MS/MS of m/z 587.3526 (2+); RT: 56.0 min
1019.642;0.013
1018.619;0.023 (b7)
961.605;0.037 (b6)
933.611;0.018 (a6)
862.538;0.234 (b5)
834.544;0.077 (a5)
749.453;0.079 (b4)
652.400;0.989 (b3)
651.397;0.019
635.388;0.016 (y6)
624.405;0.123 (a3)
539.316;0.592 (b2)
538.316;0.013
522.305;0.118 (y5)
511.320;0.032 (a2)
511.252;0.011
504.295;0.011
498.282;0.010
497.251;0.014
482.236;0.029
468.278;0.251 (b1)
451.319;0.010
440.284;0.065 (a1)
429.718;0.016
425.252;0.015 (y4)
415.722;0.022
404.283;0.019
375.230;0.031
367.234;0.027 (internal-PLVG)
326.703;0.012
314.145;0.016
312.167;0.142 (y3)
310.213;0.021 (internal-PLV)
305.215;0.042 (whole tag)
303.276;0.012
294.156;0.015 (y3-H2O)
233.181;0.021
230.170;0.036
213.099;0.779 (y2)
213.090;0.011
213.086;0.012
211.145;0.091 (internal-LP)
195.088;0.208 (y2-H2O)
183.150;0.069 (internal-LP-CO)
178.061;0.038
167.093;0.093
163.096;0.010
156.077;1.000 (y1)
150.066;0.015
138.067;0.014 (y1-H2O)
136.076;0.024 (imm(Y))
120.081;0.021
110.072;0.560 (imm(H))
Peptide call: [+304.2071]-YALPLVGH
Confidence: 0.99
PTMs: a TMTpro tag on the N-terminus | Elemental formula: C50[13C]7H89N11[15N]2O13 | Monoisotopic mass: 1172.6878 Da | Mass error: +2.4 ppm | Intensity explained: 92% | Bonds covered: 7 of 7 | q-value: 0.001 | From protein: Protein disulfide-isomerase A4 (PDIA4, P13667) | Protein's organism: Homo sapiens | Cleavage: one end was not made by the enzyme

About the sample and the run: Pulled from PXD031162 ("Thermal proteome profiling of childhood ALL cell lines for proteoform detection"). Origin (species): Homo sapiens. Sample conditions: material: cells; health: childhood B cell precursor acute lymphoblastic leukemia; extract: soluble protein after heat treatment; fraction: 55. The enzyme used for digestion was trypsin. Acquisition: HCD on Q Exactive HF.